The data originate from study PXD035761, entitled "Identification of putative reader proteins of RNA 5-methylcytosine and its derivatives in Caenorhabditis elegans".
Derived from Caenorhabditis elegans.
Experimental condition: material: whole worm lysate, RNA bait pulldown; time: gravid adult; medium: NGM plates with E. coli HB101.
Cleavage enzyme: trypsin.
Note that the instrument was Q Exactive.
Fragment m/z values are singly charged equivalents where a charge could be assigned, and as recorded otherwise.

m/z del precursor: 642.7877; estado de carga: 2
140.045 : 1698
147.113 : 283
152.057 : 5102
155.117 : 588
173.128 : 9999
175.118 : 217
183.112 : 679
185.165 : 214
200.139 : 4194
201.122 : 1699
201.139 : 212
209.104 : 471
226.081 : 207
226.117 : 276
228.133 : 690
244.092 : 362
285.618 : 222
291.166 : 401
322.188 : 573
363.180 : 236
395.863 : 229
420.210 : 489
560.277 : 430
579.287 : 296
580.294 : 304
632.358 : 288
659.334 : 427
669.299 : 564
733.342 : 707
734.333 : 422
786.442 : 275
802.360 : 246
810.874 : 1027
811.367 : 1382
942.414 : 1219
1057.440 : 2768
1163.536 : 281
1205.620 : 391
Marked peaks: a2 200.139, y8 1057.440, y7 942.414, b2 228.133, y5 669.299, y1 147.113
Peptide: NLDSWNC[Carbamidomethyl]FTK
Certainty: 90%
Mods: carbamidomethylation on C7; Intensity explained: 24%; Cleavages seen: 4 of 9; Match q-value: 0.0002; Protein match: Intron-binding protein aquarius (emb-4, Q9U1Q7); Location: 105-114; Protein's organism: Caenorhabditis elegans; Neutral mass: 1283.561 Da; Residues whose order the peaks leave open: N1-L2, S4-W5, N6-T9